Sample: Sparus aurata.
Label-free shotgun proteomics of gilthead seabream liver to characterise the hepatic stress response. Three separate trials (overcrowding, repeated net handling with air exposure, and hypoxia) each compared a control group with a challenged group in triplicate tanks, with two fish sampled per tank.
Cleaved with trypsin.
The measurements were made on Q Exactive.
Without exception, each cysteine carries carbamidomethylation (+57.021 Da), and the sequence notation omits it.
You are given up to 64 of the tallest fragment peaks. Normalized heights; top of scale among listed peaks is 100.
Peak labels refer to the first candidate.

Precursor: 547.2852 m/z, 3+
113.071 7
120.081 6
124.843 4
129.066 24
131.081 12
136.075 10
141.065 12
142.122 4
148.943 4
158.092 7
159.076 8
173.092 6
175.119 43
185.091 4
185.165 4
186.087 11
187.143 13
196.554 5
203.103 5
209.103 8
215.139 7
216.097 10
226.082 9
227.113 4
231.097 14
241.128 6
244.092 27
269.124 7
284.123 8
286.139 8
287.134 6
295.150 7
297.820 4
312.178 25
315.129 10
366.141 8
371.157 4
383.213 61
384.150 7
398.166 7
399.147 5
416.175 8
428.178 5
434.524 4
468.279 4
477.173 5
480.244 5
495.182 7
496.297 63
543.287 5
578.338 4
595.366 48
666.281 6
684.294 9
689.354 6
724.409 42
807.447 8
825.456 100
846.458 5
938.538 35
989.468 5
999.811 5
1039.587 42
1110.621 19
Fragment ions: 129.066 -> b2, 131.081 -> internal-GT-CO, 141.065 -> internal-GT-H2O, 158.092 -> a3, 159.076 -> internal-GT, 173.092 -> internal-AT, 175.119 -> y1, 186.087 -> b3, 187.143 -> internal-TI-CO, 203.103 -> internal-TE-CO, 209.103 -> internal-AH, 215.139 -> internal-TI, 216.097 -> internal-TN, 226.082 -> internal-NE-H2O, 231.097 -> internal-TE, 244.092 -> internal-NE, 269.124 -> b4-H2O, 287.134 -> b4, 295.150 -> y2-NH3, 312.178 -> y2, 315.129 -> internal-NEA, 383.213 -> y3, 384.150 -> b5-NH3, 416.175 -> internal-TNEA, 496.297 -> y4, 578.338 -> y5-NH3, 595.366 -> y5, 684.294 -> b8-H2O, 724.409 -> y6, 807.447 -> y7-H2O, 825.456 -> y7, 938.538 -> y8, 1039.587 -> y9, 1110.621 -> y10
Leading candidate: GAGTNEATITEVLAHR
Probability correct: 99%
Modified residues: none
Molecular formula: C68H114N22O25
Calculated mass: 1638.8325 Da
Intensity explained: 82%
Source protein: Annexin (ANXA4, A0A671WMU2)
Position in protein: 51-66
Species: Sparus aurata
Measured neutral mass: 1638.834 Da